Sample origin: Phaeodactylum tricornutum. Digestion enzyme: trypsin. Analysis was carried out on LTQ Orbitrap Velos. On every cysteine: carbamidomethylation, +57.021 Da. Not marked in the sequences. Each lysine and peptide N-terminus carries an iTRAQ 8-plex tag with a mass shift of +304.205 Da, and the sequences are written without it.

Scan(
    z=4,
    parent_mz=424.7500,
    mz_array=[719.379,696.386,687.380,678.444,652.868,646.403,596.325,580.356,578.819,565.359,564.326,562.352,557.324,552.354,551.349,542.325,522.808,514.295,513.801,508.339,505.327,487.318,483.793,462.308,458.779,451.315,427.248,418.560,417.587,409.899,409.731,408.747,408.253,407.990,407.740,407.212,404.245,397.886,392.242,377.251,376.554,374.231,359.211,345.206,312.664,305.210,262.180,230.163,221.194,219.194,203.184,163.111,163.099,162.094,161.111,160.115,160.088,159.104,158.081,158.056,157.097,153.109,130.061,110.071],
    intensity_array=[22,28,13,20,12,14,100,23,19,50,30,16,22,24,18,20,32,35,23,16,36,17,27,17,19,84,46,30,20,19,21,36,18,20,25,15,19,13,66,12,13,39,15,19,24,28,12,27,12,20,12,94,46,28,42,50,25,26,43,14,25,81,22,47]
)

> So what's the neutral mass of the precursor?
Result 1694.971 Da; calc: (m/z − 1.00728) × 4.

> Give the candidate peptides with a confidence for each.
SIM(ox)QTHLGGK
Chance of being right: 0.99

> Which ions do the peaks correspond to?
596.325: y8^2+, 451.315: y1, 392.242: b1, 565.359: y3, 110.071: imm H, 505.327: b2, 408.747: p-CH4SO^4+, 514.295: y7-NH3^2+, 522.808: y7^2+, 564.326: y8-CH4SO^2+, 305.210: cleaved tag, 513.801: y7-H2O^2+, 678.444: y4, 458.779: y6^2+, 408.253: y5^2+, 487.318: b2-H2O, 508.339: y2, 397.886: y8^3+, 652.868: y9^2+

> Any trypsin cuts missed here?
Missed cleavages: none.

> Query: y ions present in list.
y1, y2, y3, y4, y5, y6, y7, y8 and y9.

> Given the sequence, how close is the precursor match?
The error is +6.5 ppm, given a calculated m/z of 424.7473.

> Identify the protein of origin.
Uncharacterized protein (PHATR_44124, B5Y5F1), residues 255 to 264.